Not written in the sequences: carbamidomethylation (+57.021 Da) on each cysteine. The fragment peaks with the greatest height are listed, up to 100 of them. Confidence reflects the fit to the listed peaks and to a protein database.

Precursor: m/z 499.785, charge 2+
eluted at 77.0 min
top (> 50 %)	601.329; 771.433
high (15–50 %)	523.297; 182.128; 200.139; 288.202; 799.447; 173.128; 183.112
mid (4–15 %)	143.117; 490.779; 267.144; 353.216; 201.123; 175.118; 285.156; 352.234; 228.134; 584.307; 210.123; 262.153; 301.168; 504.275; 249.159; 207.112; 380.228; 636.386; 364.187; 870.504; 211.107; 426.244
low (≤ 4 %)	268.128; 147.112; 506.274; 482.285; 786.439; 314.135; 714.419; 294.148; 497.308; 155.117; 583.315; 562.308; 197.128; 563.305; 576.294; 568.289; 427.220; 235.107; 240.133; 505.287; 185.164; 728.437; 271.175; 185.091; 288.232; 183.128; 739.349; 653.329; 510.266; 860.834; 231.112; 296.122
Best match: QVGIPSELR (confidence 99%)
Molecular formula: C43H75N13O14
Monoisotopic mass: 997.5556 Da
Explained intensity: 59%
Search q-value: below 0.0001
Protein: Small ribosomal subunit protein uS13 (rpsM, Q6MJ33)
Taxon: Bdellovibrio bacteriovorus
Observed mass: 997.555 Da
Peak identities: 601.33 -> y(5); 771.43 -> y(7); 200.14 -> a(2); 288.20 -> y(2); 490.78 -> prec-H2O 2+; 267.14 -> b(3)-H2O; 175.12 -> y(1); 285.16 -> b(3); 228.13 -> b(2); 584.31 -> y(5)-NH3; 210.12 -> b(2)-H2O; 301.17 -> y(5) 2+; 504.28 -> y(4); 380.23 -> b(4)-H2O; 870.50 -> y(8); 211.11 -> b(2)-NH3; 268.13 -> b(3)-NH3; 314.14 -> int PSE; 714.42 -> y(6); 583.32 -> y(5)-H2O; 427.22 -> int IPSE; 271.18 -> y(2)-NH3; 185.09 -> int PS; 296.12 -> int PSE-H2O

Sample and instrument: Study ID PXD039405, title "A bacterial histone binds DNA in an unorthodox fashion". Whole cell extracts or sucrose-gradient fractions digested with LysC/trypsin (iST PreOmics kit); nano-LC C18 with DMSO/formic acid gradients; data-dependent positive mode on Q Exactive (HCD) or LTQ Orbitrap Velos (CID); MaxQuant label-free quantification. Conditions of this sample: organism: Bdellovibrio bacteriovorus; material: cells; extract: whole cell extract; method: Q Exactive, HCD, 120 min gradient. Digested with trypsin. Dissociation method: HCD.